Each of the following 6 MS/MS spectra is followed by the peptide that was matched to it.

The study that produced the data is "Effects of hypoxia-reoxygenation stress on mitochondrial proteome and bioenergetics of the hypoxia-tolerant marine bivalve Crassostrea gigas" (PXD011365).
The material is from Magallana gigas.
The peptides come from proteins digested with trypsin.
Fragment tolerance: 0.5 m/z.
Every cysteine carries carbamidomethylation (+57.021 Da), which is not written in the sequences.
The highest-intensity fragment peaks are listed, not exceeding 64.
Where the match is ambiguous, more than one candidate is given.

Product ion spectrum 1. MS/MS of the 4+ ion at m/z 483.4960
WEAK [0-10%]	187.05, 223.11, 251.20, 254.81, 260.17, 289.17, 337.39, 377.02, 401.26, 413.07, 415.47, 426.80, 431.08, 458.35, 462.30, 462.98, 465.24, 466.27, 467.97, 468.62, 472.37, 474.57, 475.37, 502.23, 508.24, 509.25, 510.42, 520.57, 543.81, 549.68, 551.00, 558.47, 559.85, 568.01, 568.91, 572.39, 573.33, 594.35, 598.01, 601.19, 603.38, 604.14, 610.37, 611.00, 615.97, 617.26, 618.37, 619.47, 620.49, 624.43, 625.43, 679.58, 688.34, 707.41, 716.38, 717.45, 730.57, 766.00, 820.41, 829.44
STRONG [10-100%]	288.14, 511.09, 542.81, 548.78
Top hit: TWIATDDKYETVPHVR
Confidence: 0.90
Precursor error: -1.9 ppm; Measured neutral mass: 1929.955 Da
Interpreted peaks: 254.81 [y4++]; 260.17 [a2]; 288.14 [b2]; 415.47 [y10+++]; 466.27 [b8++]; 508.24 [y4]; 509.25 [y4 iso1]; 511.09 [y13+++]; 542.81 [y14-H2O+++]; 548.78 [y14+++]; 730.57 [y12++]; 829.44 [b14++]

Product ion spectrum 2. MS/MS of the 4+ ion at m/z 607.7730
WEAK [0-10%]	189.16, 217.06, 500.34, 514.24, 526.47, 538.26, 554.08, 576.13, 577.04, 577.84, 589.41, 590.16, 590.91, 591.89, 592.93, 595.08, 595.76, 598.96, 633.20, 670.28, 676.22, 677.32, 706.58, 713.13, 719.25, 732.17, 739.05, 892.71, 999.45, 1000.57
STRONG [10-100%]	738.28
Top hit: SEGEEIDEEEETDEGKRPPPR
Confidence: 0.90
Precursor error: -1.8 ppm; Measured neutral mass: 2427.063 Da
Interpreted peaks: 217.06 [b2]; 676.22 [y17+++]; 719.25 [y18+++]; 738.28 [y19+++]

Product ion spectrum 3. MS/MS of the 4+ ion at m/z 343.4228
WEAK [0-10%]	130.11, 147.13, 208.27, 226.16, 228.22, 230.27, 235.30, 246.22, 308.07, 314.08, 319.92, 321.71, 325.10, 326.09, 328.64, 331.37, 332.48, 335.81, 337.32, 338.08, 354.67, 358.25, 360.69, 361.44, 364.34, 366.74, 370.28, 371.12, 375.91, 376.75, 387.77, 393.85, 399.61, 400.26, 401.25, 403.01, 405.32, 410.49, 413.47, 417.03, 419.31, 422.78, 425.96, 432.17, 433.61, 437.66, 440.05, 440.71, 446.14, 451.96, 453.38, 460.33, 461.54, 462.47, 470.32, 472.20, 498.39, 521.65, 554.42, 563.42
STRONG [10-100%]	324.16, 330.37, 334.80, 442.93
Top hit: DKDQTHVDWVK
Confidence: 0.98
Precursor error: -0.4 ppm; Measured neutral mass: 1369.662 Da
Interpreted peaks: 147.13 [y1]; 246.22 [y2]; 324.16 [y5++]; 375.91 [b9+++]; 432.17 [y3]; 442.93 [y7++]

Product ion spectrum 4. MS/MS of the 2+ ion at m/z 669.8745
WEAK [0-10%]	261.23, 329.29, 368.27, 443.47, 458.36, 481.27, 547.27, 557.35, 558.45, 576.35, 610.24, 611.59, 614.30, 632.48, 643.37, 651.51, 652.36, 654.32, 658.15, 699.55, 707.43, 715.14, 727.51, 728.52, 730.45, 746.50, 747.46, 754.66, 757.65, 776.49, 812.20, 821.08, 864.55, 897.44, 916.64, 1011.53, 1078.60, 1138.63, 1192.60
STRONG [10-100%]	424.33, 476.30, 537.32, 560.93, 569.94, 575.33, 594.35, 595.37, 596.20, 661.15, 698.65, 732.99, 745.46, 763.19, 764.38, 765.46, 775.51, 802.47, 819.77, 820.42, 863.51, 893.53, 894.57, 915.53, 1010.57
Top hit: SLQFVGLGLYNK
Confidence: 0.99
Precursor error: +0.1 ppm; Measured neutral mass: 1337.734 Da
Interpreted peaks: 261.23 [y2]; 329.29 [b3]; 424.33 [y3]; 458.36 [b4-H2O]; 476.30 [b4]; 537.32 [y4]; 547.27 [a5]; 557.35 [b5-H2O]; 569.94 [y10++]; 575.33 [b5]; 594.35 [y5]; 595.37 [y5 iso1]; 614.30 [b6-H2O]; 632.48 [b6]; 661.15 [p-H2O++]; 707.43 [y6]; 727.51 [b7-H2O]; 745.46 [b7]; 746.50 [b7 iso1]; 747.46 [y7-NH3]; 764.38 [y7]; 765.46 [y7 iso1]; 802.47 [b8]; 863.51 [y8]; 864.55 [y8 iso1]; 897.44 [b9-H2O]; 915.53 [b9]; 916.64 [b9 iso1]; 1010.57 [y9]; 1011.53 [y9 iso1]; 1078.60 [b10]; 1138.63 [y10]; 1192.60 [b11]

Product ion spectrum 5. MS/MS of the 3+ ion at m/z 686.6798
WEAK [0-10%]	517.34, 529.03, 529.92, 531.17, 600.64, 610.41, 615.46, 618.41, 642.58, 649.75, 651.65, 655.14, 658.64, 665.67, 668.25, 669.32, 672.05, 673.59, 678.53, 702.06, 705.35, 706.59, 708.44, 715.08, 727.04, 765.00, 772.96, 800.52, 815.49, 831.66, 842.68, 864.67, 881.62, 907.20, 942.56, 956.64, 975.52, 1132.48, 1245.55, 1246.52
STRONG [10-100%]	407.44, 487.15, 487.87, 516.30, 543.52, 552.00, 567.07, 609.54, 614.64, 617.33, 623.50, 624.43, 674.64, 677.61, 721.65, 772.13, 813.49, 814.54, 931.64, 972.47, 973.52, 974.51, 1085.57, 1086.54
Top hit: YLHQLGEMICPVTGQGVR
Confidence: 0.99
Precursor error: -0.5 ppm; Measured neutral mass: 2057.018 Da
Interpreted peaks: 407.44 [y8++]; 487.15 [y9++ or b8++]; 516.30 [y5]; 517.34 [y5 iso1]; 543.52 [b9++]; 609.54 [y11++]; 617.33 [y6]; 618.41 [y6 iso1]; 623.50 [b10++]; 672.05 [b11++]; 721.65 [b12++]; 772.13 [b13++]; 800.52 [b14++]; 813.49 [y8]; 814.54 [y8 iso1]; 864.67 [b15++]; 942.56 [b17++]; 972.47 [b8]; 973.52 [y9]; 974.51 [y9 iso1]; 1085.57 [b9]; 1245.55 [b10]; 1246.52 [b10 iso1]

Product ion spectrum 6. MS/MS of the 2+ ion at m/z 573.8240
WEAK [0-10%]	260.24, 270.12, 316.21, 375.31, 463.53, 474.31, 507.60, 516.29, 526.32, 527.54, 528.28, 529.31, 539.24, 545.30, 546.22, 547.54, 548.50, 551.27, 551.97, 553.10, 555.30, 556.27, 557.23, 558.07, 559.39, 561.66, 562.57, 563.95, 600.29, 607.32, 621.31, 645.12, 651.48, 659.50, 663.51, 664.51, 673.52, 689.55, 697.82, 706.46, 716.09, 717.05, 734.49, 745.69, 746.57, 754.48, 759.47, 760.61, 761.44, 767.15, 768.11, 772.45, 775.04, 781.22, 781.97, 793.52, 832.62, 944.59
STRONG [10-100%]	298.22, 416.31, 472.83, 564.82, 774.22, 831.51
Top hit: DSLPLFVDLK
Confidence: 0.99
Precursor error: +0.2 ppm; Measured neutral mass: 1145.633 Da
Interpreted peaks: 260.24 [y2]; 298.22 [b3-H2O]; 316.21 [b3]; 375.31 [y3]; 416.31 [y7++]; 472.83 [y8++]; 474.31 [y4]; 526.32 [b5]; 564.82 [p-H2O++]; 621.31 [y5]; 734.49 [y6]; 772.45 [b7]; 831.51 [y7]; 832.62 [y7 iso1]; 944.59 [y8]